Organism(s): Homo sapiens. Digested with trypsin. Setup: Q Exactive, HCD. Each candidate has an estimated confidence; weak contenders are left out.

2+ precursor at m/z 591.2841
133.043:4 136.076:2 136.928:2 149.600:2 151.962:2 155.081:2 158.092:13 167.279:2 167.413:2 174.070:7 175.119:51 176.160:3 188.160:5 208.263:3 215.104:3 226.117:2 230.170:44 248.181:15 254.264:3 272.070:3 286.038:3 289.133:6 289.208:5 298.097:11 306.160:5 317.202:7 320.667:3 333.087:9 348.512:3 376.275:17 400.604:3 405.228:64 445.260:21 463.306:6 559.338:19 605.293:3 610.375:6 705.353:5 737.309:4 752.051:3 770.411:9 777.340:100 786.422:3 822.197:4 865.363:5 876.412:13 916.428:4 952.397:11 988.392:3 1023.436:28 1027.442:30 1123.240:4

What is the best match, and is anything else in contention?
(tmt)-SQC(cam)GDVMR
Certainty: very high
Lower-ranked matches: none close

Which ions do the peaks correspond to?
y1 = 175.119; y2 = 306.160; y3 = 405.228; y6 = 737.309; y7 = 865.363; b1 = 317.202; b2 = 445.260; b3 = 605.293; b5 = 777.340; b6 = 876.412; y1-17 = 158.092; y2-17 = 289.133; a1 = 289.208; int DV = 215.104; int C(cam)GD = 333.087; imm. C(cam) = 133.043; intact tag = 230.170

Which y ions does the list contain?
y1, y2, y3, y6 and y7.

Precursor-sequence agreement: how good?
The calculated m/z is 591.2839, so the error is +0.4 ppm.

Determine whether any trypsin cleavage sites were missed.
Zero.